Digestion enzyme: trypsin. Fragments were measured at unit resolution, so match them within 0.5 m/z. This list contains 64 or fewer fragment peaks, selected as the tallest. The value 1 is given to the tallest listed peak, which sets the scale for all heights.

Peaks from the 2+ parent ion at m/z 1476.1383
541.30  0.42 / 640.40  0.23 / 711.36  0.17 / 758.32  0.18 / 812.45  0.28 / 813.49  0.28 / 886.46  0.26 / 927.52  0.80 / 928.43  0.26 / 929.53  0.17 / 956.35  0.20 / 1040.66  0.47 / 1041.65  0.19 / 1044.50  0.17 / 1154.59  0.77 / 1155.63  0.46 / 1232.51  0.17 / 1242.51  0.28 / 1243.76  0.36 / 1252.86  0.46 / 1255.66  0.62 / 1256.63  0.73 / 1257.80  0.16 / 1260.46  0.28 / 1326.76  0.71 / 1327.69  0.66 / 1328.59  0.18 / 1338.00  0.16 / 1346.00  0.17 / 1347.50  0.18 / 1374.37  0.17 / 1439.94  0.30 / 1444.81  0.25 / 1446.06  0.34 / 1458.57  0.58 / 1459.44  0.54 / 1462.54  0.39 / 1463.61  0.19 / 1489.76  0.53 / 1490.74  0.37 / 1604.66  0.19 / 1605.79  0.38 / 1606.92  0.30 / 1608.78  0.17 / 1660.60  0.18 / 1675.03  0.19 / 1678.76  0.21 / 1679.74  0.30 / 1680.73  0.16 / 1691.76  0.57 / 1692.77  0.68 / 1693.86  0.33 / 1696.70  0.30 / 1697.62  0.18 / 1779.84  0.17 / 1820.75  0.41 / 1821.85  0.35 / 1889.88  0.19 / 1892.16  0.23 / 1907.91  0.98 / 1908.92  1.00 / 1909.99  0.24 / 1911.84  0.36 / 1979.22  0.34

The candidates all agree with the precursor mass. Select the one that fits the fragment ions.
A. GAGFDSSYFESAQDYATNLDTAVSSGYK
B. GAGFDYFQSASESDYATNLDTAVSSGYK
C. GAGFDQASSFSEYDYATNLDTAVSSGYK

Candidate B: GAGFDYFQSASESDYATNLDTAVSSGYK. Matched b and y ions by option: 16 for A, 24 for B and 16 for C.

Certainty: 0.90
Ions assigned: y(18) isotope (1908.92); y(18) (1907.91); y(9) (927.52); y(11) (1154.59); y(13) (1326.76); y(16) isotope (1692.77); y(13) isotope (1327.69); y(12) (1255.66); y(16) (1691.76); y(14) (1489.76); y(10) (1040.66); y(23) 2+ (1252.86); y(11) isotope (1155.63); y(5) (541.30); y(17) (1820.75); b(14) (1462.54); y(14) isotope (1490.74); b(18) (1911.84); y(17) isotope (1821.85); b(16)-NH3 (1679.74); b(16) (1696.70); b(12) (1260.46); b(12)-H2O (1242.51); y(8) (812.45); y(9) isotope (928.43); b(8) (886.46); y(6) (640.40); b(16)-H2O (1678.76); b(9)-NH3 (956.35); y(15) (1604.66); y(10) isotope (1041.65); y(18)-H2O (1889.88); b(14) isotope (1463.61); b(13) (1347.50); b(16) isotope (1697.62); b(7) (758.32); a(12) (1232.51); b(10) (1044.50); b(17)-H2O (1779.84); y(7) (711.36); b(16)-NH3 isotope (1680.73)